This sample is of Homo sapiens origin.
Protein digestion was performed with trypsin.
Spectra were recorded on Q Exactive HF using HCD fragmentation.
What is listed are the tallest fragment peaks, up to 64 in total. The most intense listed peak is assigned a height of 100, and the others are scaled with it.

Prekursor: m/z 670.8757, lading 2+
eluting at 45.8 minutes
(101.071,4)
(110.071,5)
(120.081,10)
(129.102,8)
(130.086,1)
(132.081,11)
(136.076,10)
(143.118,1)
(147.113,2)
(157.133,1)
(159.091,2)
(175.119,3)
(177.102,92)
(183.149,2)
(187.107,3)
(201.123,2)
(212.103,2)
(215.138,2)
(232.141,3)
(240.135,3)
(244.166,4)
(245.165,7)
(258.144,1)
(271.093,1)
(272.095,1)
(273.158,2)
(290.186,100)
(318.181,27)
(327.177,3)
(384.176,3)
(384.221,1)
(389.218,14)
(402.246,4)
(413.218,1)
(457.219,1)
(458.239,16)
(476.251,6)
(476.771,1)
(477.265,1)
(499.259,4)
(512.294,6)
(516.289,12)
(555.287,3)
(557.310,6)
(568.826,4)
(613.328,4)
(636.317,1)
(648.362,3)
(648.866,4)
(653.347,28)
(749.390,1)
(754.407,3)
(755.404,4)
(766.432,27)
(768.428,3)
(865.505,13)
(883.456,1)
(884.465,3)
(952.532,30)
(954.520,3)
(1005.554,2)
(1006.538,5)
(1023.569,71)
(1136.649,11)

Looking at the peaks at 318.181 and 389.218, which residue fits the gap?
Gap: 71.037 | Match: alanine (A) | Residue mass: 71.037

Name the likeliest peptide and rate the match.
[Carbamidomethyl]-FLASVLHNGLGR
Certainty: fairly confident, 85%

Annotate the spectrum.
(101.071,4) ?
(110.071,5) H immonium
(120.081,10) F immonium
(129.102,8) ?
(130.086,1) ?
(132.081,11) ?
(136.076,10) ?
(143.118,1) ?
(147.113,2) ?
(157.133,1) ?
(159.091,2) ?
(175.119,3) y1+
(177.102,92) a1+
(183.149,2) ?
(187.107,3) int SV
(201.123,2) ?
(212.103,2) ?
(215.138,2) ?
(232.141,3) y2+
(240.135,3) int ASV-H2O
(244.166,4) ?
(245.165,7) ?
(258.144,1) int ASV
(271.093,1) ?
(272.095,1) ?
(273.158,2) ?
(290.186,100) a2+
(318.181,27) b2+
(327.177,3) y6++
(384.176,3) ?
(384.221,1) ?
(389.218,14) b3+
(402.246,4) y4+
(413.218,1) ?
(457.219,1) ?
(458.239,16) b4-H2O+
(476.251,6) b4+
(476.771,1) y9++
(477.265,1) ?
(499.259,4) y5-NH3+
(512.294,6) ?
(516.289,12) y5+
(555.287,3) ?
(557.310,6) b5-H2O+
(568.826,4) y11++
(613.328,4) ?
(636.317,1) y6-NH3+
(648.362,3) ?
(648.866,4) ?
(653.347,28) y6+
(749.390,1) ?
(754.407,3) ?
(755.404,4) ?
(766.432,27) y7+
(768.428,3) ?
(865.505,13) y8+
(883.456,1) ?
(884.465,3) ?
(952.532,30) y9+
(954.520,3) ?
(1005.554,2) y10-H2O+
(1006.538,5) y10-NH3+
(1023.569,71) y10+
(1136.649,11) y11+

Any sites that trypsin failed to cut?
None.